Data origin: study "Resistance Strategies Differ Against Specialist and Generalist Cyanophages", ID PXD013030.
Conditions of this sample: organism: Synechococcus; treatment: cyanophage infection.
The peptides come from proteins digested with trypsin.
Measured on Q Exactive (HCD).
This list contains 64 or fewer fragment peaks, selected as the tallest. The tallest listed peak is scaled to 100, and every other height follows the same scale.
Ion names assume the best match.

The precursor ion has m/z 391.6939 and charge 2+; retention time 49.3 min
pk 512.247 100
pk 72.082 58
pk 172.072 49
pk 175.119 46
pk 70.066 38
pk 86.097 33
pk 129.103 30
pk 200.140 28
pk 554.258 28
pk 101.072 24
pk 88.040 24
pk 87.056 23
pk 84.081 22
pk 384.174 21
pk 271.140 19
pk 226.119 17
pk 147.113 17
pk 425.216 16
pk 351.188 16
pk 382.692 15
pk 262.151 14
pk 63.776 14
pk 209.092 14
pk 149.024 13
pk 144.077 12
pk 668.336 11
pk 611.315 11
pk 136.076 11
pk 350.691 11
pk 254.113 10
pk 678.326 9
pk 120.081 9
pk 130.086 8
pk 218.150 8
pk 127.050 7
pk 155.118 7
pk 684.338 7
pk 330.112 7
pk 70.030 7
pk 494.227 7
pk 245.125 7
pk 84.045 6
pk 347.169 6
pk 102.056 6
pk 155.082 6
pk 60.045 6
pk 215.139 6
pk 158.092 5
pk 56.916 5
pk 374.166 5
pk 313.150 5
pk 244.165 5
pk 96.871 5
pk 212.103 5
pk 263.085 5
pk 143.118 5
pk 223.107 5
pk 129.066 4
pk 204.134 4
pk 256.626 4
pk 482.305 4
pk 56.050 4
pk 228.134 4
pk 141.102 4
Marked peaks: 175.119 = y1; 262.151 = y2; 425.216 = y3; 512.247 = y4; 256.626 = y4 2+; 611.315 = y5; 668.336 = y6; 172.072 = b2; 271.140 = b3; 158.092 = y1-NH3; 245.125 = y2-NH3; 254.113 = b3-NH3; 87.056 = a1; 144.077 = a2; 382.692 = prec-H2O 2+; 60.045 = immonium S; 72.082 = immonium V; 136.076 = immonium Y
Top candidate: NGVSYSR
Reliability: 0.99
Mass error: +1.8 ppm; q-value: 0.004; Termini: one end was not made by the enzyme